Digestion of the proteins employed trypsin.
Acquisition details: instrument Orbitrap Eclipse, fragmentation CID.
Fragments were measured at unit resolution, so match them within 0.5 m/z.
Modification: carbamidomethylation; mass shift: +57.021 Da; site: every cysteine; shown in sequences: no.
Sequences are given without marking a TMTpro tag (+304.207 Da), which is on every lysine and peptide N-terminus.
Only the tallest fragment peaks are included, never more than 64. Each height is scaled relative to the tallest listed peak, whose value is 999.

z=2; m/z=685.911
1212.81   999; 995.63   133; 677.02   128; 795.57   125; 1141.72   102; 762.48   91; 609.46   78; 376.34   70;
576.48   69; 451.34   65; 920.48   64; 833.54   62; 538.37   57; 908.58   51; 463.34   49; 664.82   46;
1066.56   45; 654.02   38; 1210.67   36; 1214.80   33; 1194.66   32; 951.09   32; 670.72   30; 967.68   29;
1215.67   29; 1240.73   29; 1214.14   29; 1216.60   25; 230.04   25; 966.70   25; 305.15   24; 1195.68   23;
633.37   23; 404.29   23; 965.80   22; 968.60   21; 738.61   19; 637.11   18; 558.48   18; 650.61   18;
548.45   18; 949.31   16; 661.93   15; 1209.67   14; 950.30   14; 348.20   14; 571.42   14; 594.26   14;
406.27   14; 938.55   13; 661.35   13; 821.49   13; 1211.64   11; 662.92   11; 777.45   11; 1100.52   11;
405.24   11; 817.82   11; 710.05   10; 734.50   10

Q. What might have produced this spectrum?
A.
* ASLGEASK - near certain

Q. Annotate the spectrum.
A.
b1+	376.34
y1+	451.34
b2+	463.34
y2+	538.37
b3+	576.48
y3+	609.46
b4+	633.37
precursor-H2O++	677.02
b5+	762.48
y5+	795.57
b6+	833.54
y6+	908.58
b7+	920.48
y7+	995.63

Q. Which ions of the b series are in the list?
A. b1, b2, b3, b4, b5, b6 and b7.

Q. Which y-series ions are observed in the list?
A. y1, y2, y3, y5, y6 and y7.

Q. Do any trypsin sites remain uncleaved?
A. No, none.